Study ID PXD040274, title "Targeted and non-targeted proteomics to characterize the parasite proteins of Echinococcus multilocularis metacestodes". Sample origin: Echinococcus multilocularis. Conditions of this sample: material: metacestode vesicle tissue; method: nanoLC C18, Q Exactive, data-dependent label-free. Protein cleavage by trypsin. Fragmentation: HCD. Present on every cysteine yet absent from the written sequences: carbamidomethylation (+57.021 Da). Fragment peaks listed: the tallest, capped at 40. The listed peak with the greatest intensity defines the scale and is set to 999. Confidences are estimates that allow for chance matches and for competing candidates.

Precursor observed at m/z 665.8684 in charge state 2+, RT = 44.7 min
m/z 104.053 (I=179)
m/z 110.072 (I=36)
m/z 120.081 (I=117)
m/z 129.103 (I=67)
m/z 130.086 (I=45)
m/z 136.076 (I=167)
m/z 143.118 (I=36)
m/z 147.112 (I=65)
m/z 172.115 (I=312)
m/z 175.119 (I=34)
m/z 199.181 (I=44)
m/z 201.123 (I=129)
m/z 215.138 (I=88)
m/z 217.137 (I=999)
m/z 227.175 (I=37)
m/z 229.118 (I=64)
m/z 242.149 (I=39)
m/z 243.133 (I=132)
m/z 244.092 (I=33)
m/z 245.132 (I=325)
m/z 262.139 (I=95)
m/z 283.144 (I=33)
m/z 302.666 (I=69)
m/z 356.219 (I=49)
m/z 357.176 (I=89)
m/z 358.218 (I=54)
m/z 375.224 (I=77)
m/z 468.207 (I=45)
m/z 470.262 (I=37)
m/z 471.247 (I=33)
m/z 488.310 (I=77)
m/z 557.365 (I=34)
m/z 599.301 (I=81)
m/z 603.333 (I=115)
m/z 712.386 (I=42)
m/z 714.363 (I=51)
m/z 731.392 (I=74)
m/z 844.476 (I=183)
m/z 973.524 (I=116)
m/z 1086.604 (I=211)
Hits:
- MILELQDLLDK [99%]
PTMs: none | Molecular formula: C59H103N13O19S | Monoisotopic mass: 1329.7214 Da | Precursor error: +0.6 ppm | Share of listed intensity explained: 77% | Cleavages seen: 9 of 10 | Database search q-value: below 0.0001 | Protein: Paramyosin (EmuJ_000763300, A0A068YCY6) | Residues: 773-783 | Organism: Echinococcus multilocularis | Precursor neutral mass: 1329.722 Da
Assignments: imm(M) at 104.053; y(1)-H2O at 129.103; y(1)-NH3 at 130.086; y(1) at 147.112; internal IL-CO at 199.181; internal DL-CO at 201.123; internal LE-CO at 215.138; a(2) at 217.137; internal IL at 227.175; internal DL at 229.118; internal LQ at 242.149; internal LE at 243.133; internal QD at 244.092; b(2) at 245.132; y(2) at 262.139; internal ILE at 356.219; internal LQD at 357.176; b(3) at 358.218; y(3) at 375.224; internal LQDL at 470.262; y(4) at 488.310; y(5) at 603.333; y(6)-NH3 at 714.363; y(6) at 731.392; y(7) at 844.476; y(8) at 973.524; y(9) at 1086.604